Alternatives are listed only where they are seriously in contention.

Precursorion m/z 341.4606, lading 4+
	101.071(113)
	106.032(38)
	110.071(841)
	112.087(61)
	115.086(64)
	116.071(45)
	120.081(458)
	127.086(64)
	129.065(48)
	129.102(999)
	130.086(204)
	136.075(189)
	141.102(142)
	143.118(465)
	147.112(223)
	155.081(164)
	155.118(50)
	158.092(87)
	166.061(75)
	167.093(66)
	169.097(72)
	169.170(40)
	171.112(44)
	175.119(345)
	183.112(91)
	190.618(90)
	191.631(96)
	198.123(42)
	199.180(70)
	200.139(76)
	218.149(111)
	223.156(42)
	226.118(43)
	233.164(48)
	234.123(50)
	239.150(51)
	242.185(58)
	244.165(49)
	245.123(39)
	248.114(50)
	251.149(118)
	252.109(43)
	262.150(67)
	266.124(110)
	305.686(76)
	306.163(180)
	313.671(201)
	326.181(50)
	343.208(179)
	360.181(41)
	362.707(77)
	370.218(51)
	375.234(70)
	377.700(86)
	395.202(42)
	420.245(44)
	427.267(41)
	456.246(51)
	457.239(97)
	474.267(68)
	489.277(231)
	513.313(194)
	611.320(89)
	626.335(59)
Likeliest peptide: (cam)-LKQVLLHQQAK
Estimated confidence: likely
Alternatives: -
Ions assigned: [(129.10, "y1-H2O"), (110.07, "Imm-H"), (143.12, "a1"), (147.11, "y1"), (130.09, "y1-NH3"), (306.16, "y5++"), (141.10, "b2-H2O++"), (101.07, "Imm-Q"), (218.15, "y2"), (457.24, "y4-NH3"), (611.32, "y5"), (362.71, "y6++"), (200.14, "y2-H2O"), (474.27, "y4"), (171.11, "b1"), (427.27, "b3")]

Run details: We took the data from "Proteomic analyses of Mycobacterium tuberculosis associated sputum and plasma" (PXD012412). Species in the dataset: Mycobacterium tuberculosis and Homo sapiens. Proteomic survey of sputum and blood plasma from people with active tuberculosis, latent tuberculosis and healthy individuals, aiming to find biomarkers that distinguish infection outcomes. Proteins digested by filter-aided sample preparation (FASP) with trypsin; shotgun LC-MS/MS on an Ultimate 3000 nano-LC coupled to a Q Exactive mass spectrometer, data-dependent acquisition. Conditions of this sample: extract: FASP tryptic digest. Digestion enzyme: trypsin. Instrument and fragmentation method: Q Exactive, HCD.